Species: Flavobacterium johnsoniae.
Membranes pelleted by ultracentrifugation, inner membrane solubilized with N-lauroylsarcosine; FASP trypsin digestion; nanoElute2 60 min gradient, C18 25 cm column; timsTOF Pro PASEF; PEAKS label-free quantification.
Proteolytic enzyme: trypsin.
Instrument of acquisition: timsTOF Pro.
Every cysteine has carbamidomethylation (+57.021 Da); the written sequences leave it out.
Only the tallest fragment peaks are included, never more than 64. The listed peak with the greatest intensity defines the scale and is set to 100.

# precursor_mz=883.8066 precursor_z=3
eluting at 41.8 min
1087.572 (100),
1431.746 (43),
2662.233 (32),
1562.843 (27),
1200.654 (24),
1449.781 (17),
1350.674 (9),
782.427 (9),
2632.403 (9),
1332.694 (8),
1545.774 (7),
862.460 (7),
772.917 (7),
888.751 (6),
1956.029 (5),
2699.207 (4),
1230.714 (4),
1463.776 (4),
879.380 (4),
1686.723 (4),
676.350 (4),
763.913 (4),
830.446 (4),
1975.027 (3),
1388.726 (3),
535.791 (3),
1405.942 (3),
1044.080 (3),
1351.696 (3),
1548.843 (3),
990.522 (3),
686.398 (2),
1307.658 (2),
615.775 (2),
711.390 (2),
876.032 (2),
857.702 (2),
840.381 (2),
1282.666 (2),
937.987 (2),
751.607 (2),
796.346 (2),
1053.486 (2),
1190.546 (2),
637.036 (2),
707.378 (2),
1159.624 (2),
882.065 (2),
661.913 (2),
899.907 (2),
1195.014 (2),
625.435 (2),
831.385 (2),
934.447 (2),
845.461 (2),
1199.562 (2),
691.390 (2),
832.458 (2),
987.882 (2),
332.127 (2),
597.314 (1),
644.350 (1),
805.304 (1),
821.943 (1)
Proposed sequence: KLVTGTVYDNTGTVLPGASVLETGTR (0.90)
Chemical formula: C115H193N31O40
Error: -1.6 ppm
Share of listed intensity explained: 62%
Bond coverage: 8 of 25
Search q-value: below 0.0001
Protein's organism: Flavobacterium johnsoniae
Residues whose order the peaks leave open: K1-T13, G17-A18, E22-R26
Interpreted peaks:
676.350: y6
862.460: y8
990.522: y10
1087.572: y11
1200.654: y12
1350.674: b13
1449.781: b14
1562.843: b15
830.446: b16 2+
937.987: b19 2+
1044.080: b21 2+
845.461: b8-NH3
1332.694: b13-H2O
1431.746: b14-H2O
772.917: b15-H2O 2+
821.943: b16-NH3 2+
1956.029: b20-H2O